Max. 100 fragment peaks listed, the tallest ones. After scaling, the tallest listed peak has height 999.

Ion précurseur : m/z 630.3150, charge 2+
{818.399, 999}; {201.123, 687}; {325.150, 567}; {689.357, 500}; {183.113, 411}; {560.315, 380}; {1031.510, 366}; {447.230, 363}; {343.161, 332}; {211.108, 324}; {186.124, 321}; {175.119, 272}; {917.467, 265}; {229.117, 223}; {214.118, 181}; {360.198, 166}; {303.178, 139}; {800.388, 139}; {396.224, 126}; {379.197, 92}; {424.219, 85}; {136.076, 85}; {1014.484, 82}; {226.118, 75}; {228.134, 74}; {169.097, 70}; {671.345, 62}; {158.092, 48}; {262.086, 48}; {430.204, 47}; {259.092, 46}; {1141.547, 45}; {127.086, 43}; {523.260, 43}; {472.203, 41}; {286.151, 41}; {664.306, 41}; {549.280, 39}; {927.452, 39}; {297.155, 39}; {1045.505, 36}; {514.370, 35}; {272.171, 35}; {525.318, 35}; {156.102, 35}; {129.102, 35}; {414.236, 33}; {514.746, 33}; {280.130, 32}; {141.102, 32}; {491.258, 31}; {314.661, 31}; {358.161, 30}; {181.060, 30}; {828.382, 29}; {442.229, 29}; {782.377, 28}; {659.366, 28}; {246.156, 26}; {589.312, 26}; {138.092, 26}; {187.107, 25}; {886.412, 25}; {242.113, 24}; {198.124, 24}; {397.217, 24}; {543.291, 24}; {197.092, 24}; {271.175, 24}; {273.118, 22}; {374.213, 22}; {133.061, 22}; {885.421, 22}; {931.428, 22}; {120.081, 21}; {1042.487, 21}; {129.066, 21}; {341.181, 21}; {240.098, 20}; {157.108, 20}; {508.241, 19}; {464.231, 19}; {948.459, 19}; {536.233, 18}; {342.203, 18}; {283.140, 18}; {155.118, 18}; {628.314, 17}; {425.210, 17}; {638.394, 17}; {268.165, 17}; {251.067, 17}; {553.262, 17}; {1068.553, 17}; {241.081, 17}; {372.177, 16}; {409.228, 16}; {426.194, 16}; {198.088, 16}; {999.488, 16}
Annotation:
- y1 +R, 175.119
- y2 +A, 246.156
- y3 +G, 303.178
- y4 +G, 360.198
- y5 +S, 447.230
- y6 +L, 560.315
- y7 +E, 689.357
- y8 +E, 818.399
- y9 +V, 917.467
- y10 +N, 1031.510
- b2 +EV, 229.117
- b3 +N, 343.161
- b4 +V, 442.229
- y1-H2O, 157.108
- y1-NH3, 158.092
- y3-NH3, 286.151
- y5-NH3, 430.204
- y6-NH3, 543.291
- y7-H2O, 671.345
- y8-H2O, 800.388
- b2-H2O, 211.108
- b3-H2O, 325.150
- b4-H2O, 424.219
- b5-H2O, 553.262
- a2, 201.123
- a4, 414.236
- int GA, 129.066
- int VN-CO, 186.124
- int VN, 214.118
- int EE-H2O, 241.081
- int EE, 259.092
- int SGGA, 273.118
- int VEE, 358.161
- int EEL, 372.177
- int NVEE, 472.203
Peptide: EVNVEELSGGAR
Posterior probability: 99%
Molecular formula: C51H86N16O21 | Share of listed intensity explained: 73% | Species: Salpingoeca rosetta | Precursor neutral mass: 1258.615 Da | Residues whose order the peaks leave open: E1-V2

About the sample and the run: Enzyme used for proteolysis: trypsin.